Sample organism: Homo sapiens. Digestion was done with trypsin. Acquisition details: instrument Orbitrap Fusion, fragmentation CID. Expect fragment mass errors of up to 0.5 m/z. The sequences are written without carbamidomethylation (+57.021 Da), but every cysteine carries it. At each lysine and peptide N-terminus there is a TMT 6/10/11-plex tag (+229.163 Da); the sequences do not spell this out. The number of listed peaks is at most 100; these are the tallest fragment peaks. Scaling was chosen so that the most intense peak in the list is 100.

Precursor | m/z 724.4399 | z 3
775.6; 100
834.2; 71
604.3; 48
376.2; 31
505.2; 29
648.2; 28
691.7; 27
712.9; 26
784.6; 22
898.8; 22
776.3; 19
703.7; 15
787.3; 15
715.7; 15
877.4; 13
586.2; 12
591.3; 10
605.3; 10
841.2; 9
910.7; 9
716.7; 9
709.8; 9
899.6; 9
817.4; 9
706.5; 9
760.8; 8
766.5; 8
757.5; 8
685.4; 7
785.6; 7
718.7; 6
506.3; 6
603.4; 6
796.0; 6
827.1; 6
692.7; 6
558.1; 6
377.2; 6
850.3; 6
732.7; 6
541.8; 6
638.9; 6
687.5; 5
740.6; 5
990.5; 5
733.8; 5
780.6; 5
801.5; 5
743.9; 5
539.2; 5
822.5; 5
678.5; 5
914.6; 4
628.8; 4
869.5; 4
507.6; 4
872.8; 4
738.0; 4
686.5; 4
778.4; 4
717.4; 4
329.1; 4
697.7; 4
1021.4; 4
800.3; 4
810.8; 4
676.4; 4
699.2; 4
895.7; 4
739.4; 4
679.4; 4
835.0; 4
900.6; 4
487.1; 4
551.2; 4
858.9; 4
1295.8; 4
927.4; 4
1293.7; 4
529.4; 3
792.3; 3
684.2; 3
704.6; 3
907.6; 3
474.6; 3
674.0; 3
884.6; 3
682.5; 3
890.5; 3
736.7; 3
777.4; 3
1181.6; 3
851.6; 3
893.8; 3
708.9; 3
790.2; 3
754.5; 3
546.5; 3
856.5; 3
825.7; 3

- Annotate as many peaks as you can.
  376.2 is y1, 377.2 is y1 M+1, 505.2 is y2, 506.3 is y2 M+1, 529.4 is b3, 586.2 is y3-H2O, 591.3 is b9++, 604.3 is y3, 605.3 is y3 M+1, 648.2 is b10++, 691.7 is b11++, 775.6 is b13-H2O++, 784.6 is b13++, 834.2 is b14++, 877.4 is y6, 898.8 is b15++, 990.5 is y7, 1181.6 is b9

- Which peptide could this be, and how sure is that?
  #1 VSLQQSPLVLSSVVEK (0.99)